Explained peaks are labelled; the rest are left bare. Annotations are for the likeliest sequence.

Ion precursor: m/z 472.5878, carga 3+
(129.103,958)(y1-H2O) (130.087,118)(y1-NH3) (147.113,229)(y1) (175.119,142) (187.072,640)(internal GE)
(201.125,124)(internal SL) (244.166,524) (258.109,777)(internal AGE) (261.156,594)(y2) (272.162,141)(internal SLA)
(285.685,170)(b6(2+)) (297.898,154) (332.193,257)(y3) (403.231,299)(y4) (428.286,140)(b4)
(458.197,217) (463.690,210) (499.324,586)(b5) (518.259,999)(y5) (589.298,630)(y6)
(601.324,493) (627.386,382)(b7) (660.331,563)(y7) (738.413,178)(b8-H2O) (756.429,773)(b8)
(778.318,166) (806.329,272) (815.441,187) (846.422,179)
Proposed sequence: KVSLAAGEAADAANK (confidence 99%)
Mods: none
Elemental formula: C59H102N18O22
Theoretical neutral mass: 1414.7416 Da
Precursor error: -0.0 ppm
Intensity explained: 77%
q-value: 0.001
Termini: one end was not made by the enzyme

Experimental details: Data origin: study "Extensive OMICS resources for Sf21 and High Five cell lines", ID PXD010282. The study's record names Spodoptera frugiperda and Trichoplusia ni. The sample: strain: High Five; material: cells; extract: tryptic peptides, high pH reversed-phase prefractionated; method: MaxQuant Andromeda peak list, HCD FTMS. Digestion enzyme: trypsin. Multiply charged fragments may be listed at their singly charged m/z, since the data were charge-deconvoluted.